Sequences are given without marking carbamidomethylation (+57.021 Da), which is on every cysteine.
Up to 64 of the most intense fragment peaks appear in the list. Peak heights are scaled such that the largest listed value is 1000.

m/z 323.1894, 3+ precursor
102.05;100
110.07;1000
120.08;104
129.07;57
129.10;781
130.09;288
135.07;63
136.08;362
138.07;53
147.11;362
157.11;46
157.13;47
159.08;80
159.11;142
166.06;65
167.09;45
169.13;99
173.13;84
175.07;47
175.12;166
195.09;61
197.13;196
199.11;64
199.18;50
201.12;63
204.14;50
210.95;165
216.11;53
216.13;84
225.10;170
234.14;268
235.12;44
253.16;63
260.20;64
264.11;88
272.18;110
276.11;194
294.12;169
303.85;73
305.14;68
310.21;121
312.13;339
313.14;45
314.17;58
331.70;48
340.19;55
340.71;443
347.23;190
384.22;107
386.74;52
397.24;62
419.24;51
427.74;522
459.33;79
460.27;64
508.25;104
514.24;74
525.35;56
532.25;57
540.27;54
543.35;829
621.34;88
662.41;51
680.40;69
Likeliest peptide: LSSHPVLSK [confident]
PTMs: none
Formula: C43H74N12O13
Monoisotopic mass: 966.5498 Da
Intensity explained: 68%
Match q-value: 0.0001
Observed mass: 966.546 Da
Order taken from the database: P5-V6
Fragment annotation: 110.07 immonium H; 129.10 y1-H2O; 130.09 y1-NH3; 147.11 y1; 169.13 internal PV-CO; 173.13 a2; 175.07 internal SS; 197.13 internal PV; 201.12 b2; 216.13 y2-H2O; 225.10 internal SH; 234.14 y2; 235.12 internal HP; 272.18 y5^2+; 294.12 internal SSH-H2O; 310.21 internal PVL; 312.13 internal SSH; 331.70 y6-H2O^2+; 340.71 y6^2+; 347.23 y3; 384.22 y7^2+; 397.24 internal PVLS; 427.74 y8^2+; 543.35 y5; 621.34 b6; 680.40 y6

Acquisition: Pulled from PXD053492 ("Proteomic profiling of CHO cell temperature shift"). The material is from Cricetulus griseus. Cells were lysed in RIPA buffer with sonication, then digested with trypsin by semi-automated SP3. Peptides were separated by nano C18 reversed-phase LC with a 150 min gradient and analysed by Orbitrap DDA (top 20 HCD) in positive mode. Sample details: strain: CHO-K1 (monoclonal antibody producing); material: cells; medium: SFM-II; treatment: temperature shift to 31 °C. Protease used: trypsin. Fragmentation: HCD; instrument: Orbitrap Eclipse.